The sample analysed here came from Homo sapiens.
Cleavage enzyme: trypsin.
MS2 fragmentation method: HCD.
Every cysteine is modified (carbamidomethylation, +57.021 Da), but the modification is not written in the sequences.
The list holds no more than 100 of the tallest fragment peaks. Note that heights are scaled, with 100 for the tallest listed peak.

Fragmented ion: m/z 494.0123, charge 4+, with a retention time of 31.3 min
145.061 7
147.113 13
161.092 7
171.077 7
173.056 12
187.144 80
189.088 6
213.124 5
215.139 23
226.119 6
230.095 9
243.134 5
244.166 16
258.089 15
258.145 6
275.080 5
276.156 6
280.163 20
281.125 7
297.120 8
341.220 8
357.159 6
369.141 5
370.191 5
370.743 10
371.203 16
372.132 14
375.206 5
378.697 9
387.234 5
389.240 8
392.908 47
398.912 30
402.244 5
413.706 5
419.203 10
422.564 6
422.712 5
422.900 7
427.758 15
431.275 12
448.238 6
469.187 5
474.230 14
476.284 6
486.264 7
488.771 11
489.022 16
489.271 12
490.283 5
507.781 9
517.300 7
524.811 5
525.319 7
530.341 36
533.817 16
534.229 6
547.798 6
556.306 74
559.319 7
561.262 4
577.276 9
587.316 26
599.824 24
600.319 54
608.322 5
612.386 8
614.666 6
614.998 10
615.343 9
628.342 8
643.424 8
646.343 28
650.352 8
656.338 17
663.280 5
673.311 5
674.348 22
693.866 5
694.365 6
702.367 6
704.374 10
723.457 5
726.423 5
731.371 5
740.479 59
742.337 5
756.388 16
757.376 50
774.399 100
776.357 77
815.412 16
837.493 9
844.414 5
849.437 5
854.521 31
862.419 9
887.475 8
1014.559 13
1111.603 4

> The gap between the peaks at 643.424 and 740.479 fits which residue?
A gap of 97.055 fits proline (P), residue mass 97.053.

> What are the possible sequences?
TSRELSTSPCNPIVRQK
Assignment confidence: 99%

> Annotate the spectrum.
y1 = 147.113 | y3 = 431.275 | y4 = 530.341 | y5 = 643.424 | y6 = 740.479 | y6^2 = 370.743 | y7 = 854.521 | y7^2 = 427.758 | y8 = 1014.559 | y8^2 = 507.781 | y9 = 1111.603 | y9^2 = 556.306 | y9^3 = 371.203 | y10^2 = 599.824 | y11^2 = 650.352 | y12^2 = 693.866 | b2 = 189.088 | b4 = 474.230 | b5 = 587.316 | b6 = 674.348 | b8 = 862.419 | y2-NH3 = 258.145 | y6-NH3 = 723.457 | y7-NH3 = 837.493 | y9-NH3^2 = 547.798 | b2-H2O = 171.077 | b6-H2O = 656.338 | b7-H2O = 757.376 | b8-H2O = 844.414 | b8-H2O^2 = 422.712 | a2 = 161.092 | a5 = 559.319 | PCN internal = 372.132 | PCNP internal = 469.187 | SREL internal = 486.264 | y12^2 iso1 = 694.365

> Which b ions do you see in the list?
b2, b4, b5, b6 and b8.